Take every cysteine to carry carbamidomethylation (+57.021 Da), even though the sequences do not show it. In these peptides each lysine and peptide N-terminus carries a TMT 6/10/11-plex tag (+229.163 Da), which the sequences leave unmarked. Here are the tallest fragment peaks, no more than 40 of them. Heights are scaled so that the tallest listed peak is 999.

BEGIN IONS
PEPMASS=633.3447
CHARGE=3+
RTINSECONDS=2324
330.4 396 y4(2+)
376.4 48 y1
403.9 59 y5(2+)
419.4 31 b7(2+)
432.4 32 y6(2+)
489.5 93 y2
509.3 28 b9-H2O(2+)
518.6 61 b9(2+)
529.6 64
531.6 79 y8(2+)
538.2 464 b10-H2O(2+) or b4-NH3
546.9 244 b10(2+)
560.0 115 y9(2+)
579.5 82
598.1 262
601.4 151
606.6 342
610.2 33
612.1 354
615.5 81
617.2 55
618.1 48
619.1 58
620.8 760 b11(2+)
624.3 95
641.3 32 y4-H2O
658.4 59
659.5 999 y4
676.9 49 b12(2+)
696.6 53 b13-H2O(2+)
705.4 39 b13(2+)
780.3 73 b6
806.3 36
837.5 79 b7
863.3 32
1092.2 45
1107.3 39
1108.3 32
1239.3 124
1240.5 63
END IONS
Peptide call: GPNGPQGPTGFP[Oxidation]GP[Oxidation]K
P(correct): 75%
Also possible: none of these [25%]
Observed mass: 1897.012 Da

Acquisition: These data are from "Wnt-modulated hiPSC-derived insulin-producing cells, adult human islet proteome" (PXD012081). The sample material stems from Homo sapiens. Sample details: run type: fraction series; material: hiPSC-derived pancreatic endocrine cells and adult pancreatic islets (mixed in TMT pool); extract: basic pH reversed-phase peptide fraction. The enzyme used for digestion was trypsin. The mass spectrometer used was Orbitrap Fusion, with CID as the fragmentation method. Fragment tolerance: 0.5 m/z.